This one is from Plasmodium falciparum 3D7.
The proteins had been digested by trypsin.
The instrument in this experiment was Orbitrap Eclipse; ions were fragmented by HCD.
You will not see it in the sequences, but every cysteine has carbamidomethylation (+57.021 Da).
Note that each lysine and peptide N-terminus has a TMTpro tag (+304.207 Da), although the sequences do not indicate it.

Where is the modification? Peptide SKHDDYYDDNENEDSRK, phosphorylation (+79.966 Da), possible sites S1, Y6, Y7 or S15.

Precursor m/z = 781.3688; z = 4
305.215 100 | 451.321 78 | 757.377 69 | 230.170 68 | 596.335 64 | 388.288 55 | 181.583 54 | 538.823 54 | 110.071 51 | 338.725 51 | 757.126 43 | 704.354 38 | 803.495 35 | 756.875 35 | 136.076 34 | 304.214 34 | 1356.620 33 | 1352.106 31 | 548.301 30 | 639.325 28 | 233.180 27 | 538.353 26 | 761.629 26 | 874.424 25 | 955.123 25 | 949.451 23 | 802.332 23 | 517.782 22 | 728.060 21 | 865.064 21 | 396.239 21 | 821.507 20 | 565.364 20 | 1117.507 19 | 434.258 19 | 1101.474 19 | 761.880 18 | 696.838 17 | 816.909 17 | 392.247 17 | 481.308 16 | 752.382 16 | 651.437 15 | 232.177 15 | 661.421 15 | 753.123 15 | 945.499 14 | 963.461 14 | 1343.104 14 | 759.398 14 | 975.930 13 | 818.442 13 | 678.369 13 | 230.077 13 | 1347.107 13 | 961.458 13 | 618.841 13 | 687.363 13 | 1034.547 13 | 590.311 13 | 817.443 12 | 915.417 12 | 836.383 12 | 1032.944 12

The evidence from b8++ at 816.909, b9++ at 874.424 and b13++ at 1117.507 fits S15 and not Y7. There is a fit between b8++ at 816.909, b9++ at 874.424 and b13++ at 1117.507 and S15, and none between b8++ at 816.909, b9++ at 874.424 and b13++ at 1117.507 and Y6. S15 accounts for b4++ at 538.823, b5++ at 596.335 and b9++ at 874.424, which S1 cannot do. With the modification at S15, the peptide reads SKHDDYYDDNENEDS[+79.9663]RK.

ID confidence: 0.99
Peaks accounted for:
y1+ 451.321
y2++ 304.214
b1+ 392.247
b3++ 481.308
b4++ 538.823
b5++ 596.335
b7++ 759.398
b8++ 816.909
b9++ 874.424
b13++ 1117.507
y3-H3PO4++ 338.725
y4-H3PO4++ 396.239
y6-H3PO4+ 1034.547
y6-H3PO4++ 517.782
y8-H3PO4++ 639.325
y9-H3PO4++ 696.838
p-H3PO4++++ 756.875
immonium H 110.071
immonium Y 136.076
cleaved tag 305.215
p-H3PO4++++ isotope 757.126
p-H3PO4++++ 2nd isotope 757.377